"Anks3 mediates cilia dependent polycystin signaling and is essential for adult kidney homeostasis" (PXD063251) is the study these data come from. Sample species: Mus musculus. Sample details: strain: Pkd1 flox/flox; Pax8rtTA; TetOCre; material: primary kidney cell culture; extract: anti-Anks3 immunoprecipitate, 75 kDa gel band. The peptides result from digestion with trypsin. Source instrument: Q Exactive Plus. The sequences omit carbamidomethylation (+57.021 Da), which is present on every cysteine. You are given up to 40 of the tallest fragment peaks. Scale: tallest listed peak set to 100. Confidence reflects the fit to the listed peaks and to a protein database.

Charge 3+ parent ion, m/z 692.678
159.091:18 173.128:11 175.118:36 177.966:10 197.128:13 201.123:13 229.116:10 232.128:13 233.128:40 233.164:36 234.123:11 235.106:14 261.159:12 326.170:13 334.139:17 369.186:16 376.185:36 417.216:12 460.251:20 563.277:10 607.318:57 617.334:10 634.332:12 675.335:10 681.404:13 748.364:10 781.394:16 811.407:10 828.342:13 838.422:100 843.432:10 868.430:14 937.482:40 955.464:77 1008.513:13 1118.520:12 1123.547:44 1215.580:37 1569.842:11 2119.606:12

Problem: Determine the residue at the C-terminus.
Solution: Arginine, i.e. R.

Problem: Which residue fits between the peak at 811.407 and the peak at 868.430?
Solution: Peak-to-peak difference 57.023; matches glycine (G), residue mass 57.021.

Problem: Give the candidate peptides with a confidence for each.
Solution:
- YASIQQGLPYSGGFFSTPR (very high, 99%)

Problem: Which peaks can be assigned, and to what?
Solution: 175.118 is y1; 235.106 is b2; 369.186 is y6-NH3^2; 417.216 is b4-H2O; 460.251 is y4; 563.277 is b5; 607.318 is y5; 748.364 is b7; 811.407 is y7; 843.432 is b8-H2O; 868.430 is y8; 955.464 is y9; 1118.520 is y10; 1215.580 is y11
Probably mixed in: IFDAVGFTFPNR (2+, m/z 692.36): 261.159 is b2; 376.185 is b3; 634.332 is y5; 781.394 is y6; 838.422 is y7; 937.482 is y8; 1123.547 is y10